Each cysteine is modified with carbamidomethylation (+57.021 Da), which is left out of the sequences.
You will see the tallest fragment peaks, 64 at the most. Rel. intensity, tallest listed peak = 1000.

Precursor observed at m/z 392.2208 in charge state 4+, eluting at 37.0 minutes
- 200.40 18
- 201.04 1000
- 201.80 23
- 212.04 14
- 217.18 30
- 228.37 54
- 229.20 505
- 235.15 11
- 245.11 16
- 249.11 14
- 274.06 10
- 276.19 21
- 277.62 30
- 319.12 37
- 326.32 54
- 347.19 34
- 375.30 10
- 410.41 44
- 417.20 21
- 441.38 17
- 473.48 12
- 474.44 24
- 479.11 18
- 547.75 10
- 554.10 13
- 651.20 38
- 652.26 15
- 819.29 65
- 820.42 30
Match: MLNIFKPAPHIER [0.90]
Formula: C72H116N20O17S | Calculated mass: 1564.8548 Da | Share of listed intensity explained: 16% | Backbone bonds with an ion: 5 of 12 | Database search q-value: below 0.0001 | Species: Bacillus subtilis | Order not fixed by the main ion series: M1-F5, P7-A8, I11-R13
Identified fragments: 819.29 = y7; 326.32 = y5++; 410.41 = y7++; 651.20 = y5; 217.18 = a2; 820.42 = y7 13C; 277.62 = y4++; 474.44 = y8++; 417.20 = y3; 652.26 = y5 13C

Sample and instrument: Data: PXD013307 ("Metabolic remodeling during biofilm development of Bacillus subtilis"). The origin of the sample is Bacillus subtilis subsp. subtilis NCIB 3610 = ATCC 6051 = DSM 10. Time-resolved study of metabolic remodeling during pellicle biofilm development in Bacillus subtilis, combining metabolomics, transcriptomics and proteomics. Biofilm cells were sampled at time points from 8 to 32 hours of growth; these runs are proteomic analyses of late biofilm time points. Proteolytic enzyme: trypsin. Method used for fragmentation: HCD. Fragment m/z values are accurate only to about 0.5.